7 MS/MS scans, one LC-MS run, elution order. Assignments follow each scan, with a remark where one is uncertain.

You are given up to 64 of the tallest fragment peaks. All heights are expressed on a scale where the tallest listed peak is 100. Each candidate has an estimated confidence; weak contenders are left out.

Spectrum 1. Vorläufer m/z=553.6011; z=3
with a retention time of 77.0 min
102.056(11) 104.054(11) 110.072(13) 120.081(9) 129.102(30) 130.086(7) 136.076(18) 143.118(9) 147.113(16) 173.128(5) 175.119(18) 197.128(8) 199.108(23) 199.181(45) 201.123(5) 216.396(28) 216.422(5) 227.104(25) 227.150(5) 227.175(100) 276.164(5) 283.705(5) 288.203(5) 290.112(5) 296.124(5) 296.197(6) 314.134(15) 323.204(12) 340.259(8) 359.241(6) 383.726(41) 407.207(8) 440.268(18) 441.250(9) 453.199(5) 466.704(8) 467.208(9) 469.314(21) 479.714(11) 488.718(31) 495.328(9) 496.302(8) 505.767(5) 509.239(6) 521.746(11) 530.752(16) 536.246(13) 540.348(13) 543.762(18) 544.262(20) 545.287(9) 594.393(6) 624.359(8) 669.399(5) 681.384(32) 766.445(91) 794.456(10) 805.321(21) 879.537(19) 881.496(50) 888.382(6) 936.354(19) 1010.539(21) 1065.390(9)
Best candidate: VAKPVVEMD(-h2o)GDEMTR
Estimated confidence: 0.20
Other possibilities: VAKPVVEMDGD(-h2o)EMTR (prob. 0.20)
Fragment annotation for the leading candidate:
102.056 → immonium E
104.054 → immonium M
143.118 → a(2)
175.119 → y(1)
276.164 → y(2)
407.207 → y(3)
495.328 → b(5)
536.246 → y(4)
594.393 → b(6)
805.321 → y(7)
936.354 → y(8)
1065.390 → y(9)

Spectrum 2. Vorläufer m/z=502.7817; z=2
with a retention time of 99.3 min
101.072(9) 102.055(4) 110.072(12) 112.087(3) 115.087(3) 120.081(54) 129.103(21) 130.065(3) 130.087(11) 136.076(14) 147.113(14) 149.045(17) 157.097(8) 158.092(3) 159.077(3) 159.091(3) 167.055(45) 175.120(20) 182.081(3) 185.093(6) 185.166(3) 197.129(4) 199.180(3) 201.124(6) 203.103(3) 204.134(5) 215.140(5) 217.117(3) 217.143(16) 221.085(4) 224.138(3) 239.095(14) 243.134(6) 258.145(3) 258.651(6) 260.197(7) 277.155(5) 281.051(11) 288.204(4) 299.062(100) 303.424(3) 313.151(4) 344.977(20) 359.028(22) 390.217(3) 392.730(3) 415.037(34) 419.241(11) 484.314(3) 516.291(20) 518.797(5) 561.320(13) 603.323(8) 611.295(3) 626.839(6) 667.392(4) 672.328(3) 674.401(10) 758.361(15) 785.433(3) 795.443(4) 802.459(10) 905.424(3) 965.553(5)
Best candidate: TTQIGCLLR
Estimated confidence: 0.85
Molecular formula: C42H77N13O13S; Calculated mass: 1003.5485 Da; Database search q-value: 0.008; Protein: AP-2 complex subunit alpha-2 (AP2A2, O94973)
Fragment annotation:
101.072 → immonium Q
112.087 → immonium R-NH3
158.092 → y(1)-NH3
175.120 → y(1)
185.093 → b(2)-H2O
203.103 → b(2)
288.204 → y(2)
313.151 → b(3)-H2O
561.320 → y(5)
674.401 → y(6)
785.433 → y(7)-NH3
802.459 → y(7)

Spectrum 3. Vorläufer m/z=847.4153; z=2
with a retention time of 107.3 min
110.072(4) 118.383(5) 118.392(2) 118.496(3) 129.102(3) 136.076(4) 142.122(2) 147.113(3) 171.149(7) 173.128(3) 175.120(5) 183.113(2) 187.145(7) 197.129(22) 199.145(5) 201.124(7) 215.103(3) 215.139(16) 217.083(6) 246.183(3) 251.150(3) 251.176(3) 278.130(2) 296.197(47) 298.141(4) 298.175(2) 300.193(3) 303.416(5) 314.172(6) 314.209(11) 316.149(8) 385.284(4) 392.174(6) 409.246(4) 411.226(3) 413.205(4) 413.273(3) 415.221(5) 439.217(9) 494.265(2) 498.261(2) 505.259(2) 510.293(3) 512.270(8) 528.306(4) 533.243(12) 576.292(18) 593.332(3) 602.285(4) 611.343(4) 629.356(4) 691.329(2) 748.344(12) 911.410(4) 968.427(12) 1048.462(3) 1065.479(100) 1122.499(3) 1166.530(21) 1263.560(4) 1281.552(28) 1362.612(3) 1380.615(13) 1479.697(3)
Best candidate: LTVVDTPGYGDAINCR
Estimated confidence: 0.99
Molecular formula: C72H116N20O25S; Calculated mass: 1692.8141 Da; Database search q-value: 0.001; Protein: Septin-2 (SEPTIN2, Q15019)
Fragment annotation:
136.076 → immonium Y
171.149 → internal VV-CO
173.128 → internal TV-CO
175.120 → y(1)
183.113 → internal TV-H2O
187.145 → a(2)
197.129 → b(2)-H2O
199.145 → internal VV
201.124 → internal TV
215.103 → internal VD
215.139 → b(2)
217.083 → internal DT
278.130 → y(2)
296.197 → b(3)-H2O
298.141 → internal VDT-H2O
300.193 → internal TVV
314.172 → internal VVD
314.209 → b(3)
316.149 → internal VDT
385.284 → a(4)
392.174 → y(3)
413.205 → internal VDTP
413.273 → b(4)
415.221 → internal TVVD
505.259 → y(4)
510.293 → b(5)-H2O
528.306 → b(5)
533.243 → y(10)^2
576.292 → y(5)
611.343 → b(6)-H2O
629.356 → b(6)
691.329 → y(6)
748.344 → y(7)
911.410 → y(8)
968.427 → y(9)
1048.462 → y(10)-NH3
1065.479 → y(10)
1166.530 → y(11)
1263.560 → y(12)-H2O
1281.552 → y(12)
1362.612 → y(13)-H2O
1380.615 → y(13)
1479.697 → y(14)

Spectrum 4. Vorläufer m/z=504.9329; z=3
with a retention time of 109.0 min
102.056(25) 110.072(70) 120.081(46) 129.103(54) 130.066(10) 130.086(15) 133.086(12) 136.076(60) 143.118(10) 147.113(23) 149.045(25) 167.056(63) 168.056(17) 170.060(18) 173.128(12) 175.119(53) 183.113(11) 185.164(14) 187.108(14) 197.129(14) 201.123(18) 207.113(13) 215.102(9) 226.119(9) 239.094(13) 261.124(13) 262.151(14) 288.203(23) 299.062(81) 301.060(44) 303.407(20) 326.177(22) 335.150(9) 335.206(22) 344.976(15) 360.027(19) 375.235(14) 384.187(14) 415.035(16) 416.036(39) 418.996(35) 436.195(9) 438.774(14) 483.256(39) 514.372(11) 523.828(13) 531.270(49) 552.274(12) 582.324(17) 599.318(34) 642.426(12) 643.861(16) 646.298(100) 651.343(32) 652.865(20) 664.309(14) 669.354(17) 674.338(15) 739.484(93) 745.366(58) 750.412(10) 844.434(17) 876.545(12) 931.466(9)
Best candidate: VPTANVSVVDLT(-h2o)C(cam)R
Estimated confidence: 0.45
Other possibilities: VPTANVSVVD(-h2o)LTC(cam)R (prob. 0.15)
Fragment annotation for the leading candidate:
175.119 → y(1)
197.129 → b(2)
335.150 → y(2)
384.187 → internal PTAN
483.256 → b(5)
531.270 → y(4)
582.324 → b(6)
646.298 → y(5)
651.343 → b(7)-H2O
669.354 → b(7)
745.366 → y(6)
750.412 → b(8)-H2O
844.434 → y(7)
931.466 → y(8)

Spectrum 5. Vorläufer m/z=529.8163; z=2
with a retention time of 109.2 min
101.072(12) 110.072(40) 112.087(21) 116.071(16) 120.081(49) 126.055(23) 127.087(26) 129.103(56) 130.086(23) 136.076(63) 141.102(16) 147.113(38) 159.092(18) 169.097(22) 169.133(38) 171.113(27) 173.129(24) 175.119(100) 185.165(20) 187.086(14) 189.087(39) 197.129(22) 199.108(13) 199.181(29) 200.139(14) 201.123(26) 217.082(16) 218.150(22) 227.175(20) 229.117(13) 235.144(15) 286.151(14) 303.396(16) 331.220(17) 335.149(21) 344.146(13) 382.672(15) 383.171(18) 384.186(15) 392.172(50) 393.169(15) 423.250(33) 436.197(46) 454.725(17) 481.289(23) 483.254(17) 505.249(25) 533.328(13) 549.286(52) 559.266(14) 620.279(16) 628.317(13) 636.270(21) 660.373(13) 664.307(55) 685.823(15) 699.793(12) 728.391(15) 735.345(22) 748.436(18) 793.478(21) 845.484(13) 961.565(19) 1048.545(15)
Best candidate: PPAFITTIAK
Estimated confidence: 0.98
Molecular formula: C51H83N11O13; Calculated mass: 1057.6172 Da; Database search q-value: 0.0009; Protein: WD repeat-containing protein 7 (WDR7, Q9Y4E6)
Fragment annotation:
120.081 → immonium F
129.103 → y(1)-H2O
130.086 → y(1)-NH3
147.113 → y(1)
200.139 → y(2)-H2O
201.123 → y(2)-NH3
218.150 → y(2)
481.289 → y(9)^2
533.328 → y(5)
728.391 → b(7)
793.478 → y(7)
961.565 → y(9)

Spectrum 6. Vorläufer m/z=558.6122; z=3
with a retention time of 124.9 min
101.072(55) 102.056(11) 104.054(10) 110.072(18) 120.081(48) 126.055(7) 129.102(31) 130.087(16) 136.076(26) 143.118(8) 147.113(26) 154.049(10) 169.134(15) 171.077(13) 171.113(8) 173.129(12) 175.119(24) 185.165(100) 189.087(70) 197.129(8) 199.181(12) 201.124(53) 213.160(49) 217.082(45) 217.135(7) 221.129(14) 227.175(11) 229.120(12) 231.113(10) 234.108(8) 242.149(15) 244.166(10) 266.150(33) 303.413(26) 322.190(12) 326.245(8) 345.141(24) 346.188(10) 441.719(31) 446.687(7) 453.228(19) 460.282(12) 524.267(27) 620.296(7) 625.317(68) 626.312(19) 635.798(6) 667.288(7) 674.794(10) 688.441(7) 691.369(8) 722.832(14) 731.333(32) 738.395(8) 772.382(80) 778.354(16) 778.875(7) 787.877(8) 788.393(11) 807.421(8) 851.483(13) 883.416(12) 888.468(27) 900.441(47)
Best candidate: VLLVIDEPHTDWAK and a calcium ion in place of two protons (+37.947 Da), position not fixed by the fragments
Estimated confidence: 0.90
Protein: Synapsin-1 (SYN1, P17600)
Fragment annotation:
102.056 → immonium E
110.072 → immonium H
129.102 → y(1)-H2O
130.087 → y(1)-NH3
147.113 → y(1)
185.165 → a(2)
201.124 → y(2)-NH3
213.160 → b(2)
326.245 → b(3)
620.296 → y(5)
635.798 → b(11)^2
674.794 → y(11)^2
691.369 → b(6)
722.832 → y(12)-NH3^2
731.333 → y(12)^2
778.875 → y(13)-H2O^2
787.877 → y(13)^2

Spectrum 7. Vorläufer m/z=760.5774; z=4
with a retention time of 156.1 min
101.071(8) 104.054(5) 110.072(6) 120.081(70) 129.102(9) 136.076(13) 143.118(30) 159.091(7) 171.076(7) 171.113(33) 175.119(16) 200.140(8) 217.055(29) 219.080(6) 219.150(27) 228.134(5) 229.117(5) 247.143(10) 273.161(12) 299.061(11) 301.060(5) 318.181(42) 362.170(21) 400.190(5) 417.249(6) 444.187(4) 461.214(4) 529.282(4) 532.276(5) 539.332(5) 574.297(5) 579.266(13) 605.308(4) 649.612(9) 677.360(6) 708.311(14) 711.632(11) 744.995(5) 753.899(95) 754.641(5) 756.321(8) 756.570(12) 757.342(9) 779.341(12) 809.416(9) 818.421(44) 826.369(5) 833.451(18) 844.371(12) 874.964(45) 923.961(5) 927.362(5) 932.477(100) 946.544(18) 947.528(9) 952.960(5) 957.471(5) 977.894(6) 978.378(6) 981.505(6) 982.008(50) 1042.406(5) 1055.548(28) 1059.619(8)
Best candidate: RQDLEDSLQAQQYFADANEAESWMR, carrying a calcium ion in place of two protons (+37.947 Da) at an undetermined site
Estimated confidence: 0.40
Fragment annotation:
101.071 → immonium Q
104.054 → immonium M
120.081 → immonium F
136.076 → immonium Y
159.091 → immonium W
175.119 → y(1)
400.190 → b(3)
579.266 → y(4)
708.311 → y(5)
756.321 → parent-NH3^4
756.570 → parent-NH3^4+i
757.342 → b(6)
779.341 → y(6)
826.369 → b(7)-H2O
844.371 → b(7)
957.471 → b(8)
977.894 → y(16)^2

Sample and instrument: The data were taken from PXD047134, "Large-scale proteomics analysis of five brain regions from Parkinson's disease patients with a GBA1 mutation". In terms of species, the sample is from Homo sapiens. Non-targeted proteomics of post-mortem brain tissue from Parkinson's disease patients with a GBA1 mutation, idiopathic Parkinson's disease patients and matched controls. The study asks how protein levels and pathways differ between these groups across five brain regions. Sample details: material: brain tissue; clinical group: idiopathic Parkinson's disease. Proteins were subjected to digestion with trypsin. MS instrument: Q Exactive HF | fragmentation: HCD.